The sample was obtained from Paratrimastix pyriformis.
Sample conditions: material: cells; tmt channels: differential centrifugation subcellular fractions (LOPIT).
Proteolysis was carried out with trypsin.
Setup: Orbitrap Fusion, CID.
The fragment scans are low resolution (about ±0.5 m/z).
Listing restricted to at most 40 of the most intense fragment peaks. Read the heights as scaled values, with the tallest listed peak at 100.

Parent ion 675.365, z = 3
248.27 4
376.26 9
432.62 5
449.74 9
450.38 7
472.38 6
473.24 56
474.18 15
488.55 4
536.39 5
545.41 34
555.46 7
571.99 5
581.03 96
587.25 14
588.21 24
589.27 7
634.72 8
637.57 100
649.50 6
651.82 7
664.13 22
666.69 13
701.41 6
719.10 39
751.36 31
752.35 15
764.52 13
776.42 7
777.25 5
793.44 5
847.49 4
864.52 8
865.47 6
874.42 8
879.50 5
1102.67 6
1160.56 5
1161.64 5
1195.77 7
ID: [TMT6plex]-M[Oxidation]LDEGANLAIYDPK[TMT6plex]
Confidence: very likely, 90%
PTMs: a TMT 6/10/11-plex tag on the N-terminus, oxidation on M1 and a TMT 6/10/11-plex tag on K14
Molecular formula: C84[13C]8H148N18[15N]2O28S
Explained intensity: 76%
Organism: Paratrimastix pyriformis
Annotated peaks:
248.27 4 n/a
376.26 9 y1
432.62 5 y5++
449.74 9 n/a
450.38 7 n/a
472.38 6 n/a
473.24 56 y2
474.18 15 y2 isotope
488.55 4 n/a
536.39 5 b8-H2O++
545.41 34 b8++
555.46 7 n/a
571.99 5 n/a
581.03 96 b9++
587.25 14 b3-H2O
588.21 24 y3
589.27 7 y3 isotope
634.72 8 n/a
637.57 100 b10++
649.50 6 n/a
651.82 7 n/a
664.13 22 n/a
666.69 13 n/a
701.41 6 y11-H2O++
719.10 39 b11++
751.36 31 y4
752.35 15 y4 isotope
764.52 13 n/a
776.42 7 b12++
777.25 5 n/a
793.44 5 n/a
847.49 4 y5-NH3
864.52 8 y5
865.47 6 n/a
874.42 8 n/a
879.50 5 n/a
1102.67 6 n/a
1160.56 5 b9
1161.64 5 b9 isotope
1195.77 7 n/a